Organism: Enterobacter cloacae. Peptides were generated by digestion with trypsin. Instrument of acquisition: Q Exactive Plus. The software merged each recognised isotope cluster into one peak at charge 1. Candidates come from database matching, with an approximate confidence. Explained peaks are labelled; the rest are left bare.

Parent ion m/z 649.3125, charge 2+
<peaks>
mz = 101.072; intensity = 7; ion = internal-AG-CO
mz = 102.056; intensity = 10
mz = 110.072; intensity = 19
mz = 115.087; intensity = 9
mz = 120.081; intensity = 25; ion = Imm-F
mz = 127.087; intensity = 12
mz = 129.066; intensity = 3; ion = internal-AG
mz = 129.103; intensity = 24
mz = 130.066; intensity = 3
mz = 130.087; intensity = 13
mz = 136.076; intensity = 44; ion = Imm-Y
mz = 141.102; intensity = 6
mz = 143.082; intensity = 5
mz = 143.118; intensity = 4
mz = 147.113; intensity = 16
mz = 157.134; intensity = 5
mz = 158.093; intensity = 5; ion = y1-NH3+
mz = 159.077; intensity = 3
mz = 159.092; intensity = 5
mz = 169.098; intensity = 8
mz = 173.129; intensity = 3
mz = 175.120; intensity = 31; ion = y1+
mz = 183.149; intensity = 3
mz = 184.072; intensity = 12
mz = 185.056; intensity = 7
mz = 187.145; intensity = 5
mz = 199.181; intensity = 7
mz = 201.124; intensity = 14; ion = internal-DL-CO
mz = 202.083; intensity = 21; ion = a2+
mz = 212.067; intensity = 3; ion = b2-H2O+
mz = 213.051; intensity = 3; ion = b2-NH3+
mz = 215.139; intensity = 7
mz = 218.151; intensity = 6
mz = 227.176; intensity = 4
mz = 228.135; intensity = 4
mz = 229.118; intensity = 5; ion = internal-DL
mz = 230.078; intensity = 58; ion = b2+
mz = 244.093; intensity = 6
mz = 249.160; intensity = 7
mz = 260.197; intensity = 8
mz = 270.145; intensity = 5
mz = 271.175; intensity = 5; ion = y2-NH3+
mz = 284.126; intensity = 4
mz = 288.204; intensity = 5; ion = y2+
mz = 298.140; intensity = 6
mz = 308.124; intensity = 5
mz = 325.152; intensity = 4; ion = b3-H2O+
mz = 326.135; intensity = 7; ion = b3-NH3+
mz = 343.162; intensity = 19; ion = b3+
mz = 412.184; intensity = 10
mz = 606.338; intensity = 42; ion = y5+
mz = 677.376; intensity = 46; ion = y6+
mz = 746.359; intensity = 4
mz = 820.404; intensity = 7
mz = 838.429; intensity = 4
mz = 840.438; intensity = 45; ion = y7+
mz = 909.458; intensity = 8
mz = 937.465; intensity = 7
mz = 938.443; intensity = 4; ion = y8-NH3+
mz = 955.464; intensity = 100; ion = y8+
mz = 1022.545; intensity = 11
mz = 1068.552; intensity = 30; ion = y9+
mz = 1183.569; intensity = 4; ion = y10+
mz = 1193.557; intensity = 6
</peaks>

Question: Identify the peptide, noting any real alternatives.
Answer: NDLS[+27.9949]YAGNFLR, probability 90%

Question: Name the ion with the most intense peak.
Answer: At m/z 955.464: y8+, corresponding to the last 8 residues (SYAGNFLR), charge 1+.

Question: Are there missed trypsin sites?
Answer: There are none.